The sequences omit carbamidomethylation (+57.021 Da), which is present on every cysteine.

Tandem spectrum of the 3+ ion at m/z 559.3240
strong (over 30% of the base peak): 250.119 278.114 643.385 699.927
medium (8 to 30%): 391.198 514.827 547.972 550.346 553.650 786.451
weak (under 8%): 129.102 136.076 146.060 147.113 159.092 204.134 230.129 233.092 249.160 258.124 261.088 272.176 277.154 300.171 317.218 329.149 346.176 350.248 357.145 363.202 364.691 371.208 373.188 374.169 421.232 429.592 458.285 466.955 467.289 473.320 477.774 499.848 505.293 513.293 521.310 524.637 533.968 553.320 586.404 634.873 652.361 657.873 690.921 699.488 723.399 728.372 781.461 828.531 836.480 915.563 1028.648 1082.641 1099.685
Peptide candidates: {"NYIWALSEILRIGK": 0.99}
Modifications: none
Molecular formula: C79H126N20O20
Calculated mass: 1674.9457 Da
Explained intensity: 85%
Bond coverage: 13 of 13
Precursor neutral mass: 1674.950 Da
Order taken from the database: none
Fragment assignments: 129.102: y1-H2O, 136.076: Imm-Y, 147.113: y1, 159.092: Imm-W, 204.134: y2, 230.129: int WA-CO, 249.160: int YI-CO, 250.119: a2, 258.124: int WA, 261.088: b2-NH3, 272.176: int IW-CO, 277.154: int YI, 278.114: b2, 300.171: int IW, 317.218: y3, 350.248: y6^2, 363.202: a3, 371.208: int IWA, 373.188: b3-H2O, 374.169: b3-NH3, 391.198: b3, 458.285: y8^2, 466.955: y12^3, 467.289: y12^3+i, 473.320: y4, 514.827: y9^2, 521.310: y13^3, 550.346: y10^2, 553.320: precursor-H2O^3, 553.650: precursor-NH3^3, 586.404: y5, 634.873: y11-NH3^2, 643.385: y11^2, 690.921: y12-H2O^2, 699.488: y6, 699.927: y12^2, 781.461: y13^2, 828.531: y7, 915.563: y8, 1028.648: y9, 1099.685: y10

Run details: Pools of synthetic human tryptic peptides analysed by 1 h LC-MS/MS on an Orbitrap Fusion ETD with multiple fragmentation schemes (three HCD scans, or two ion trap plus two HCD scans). Recorded for this sample: run type: standard. Which fragmentation method? HCD. These are synthetic peptides, not a digest.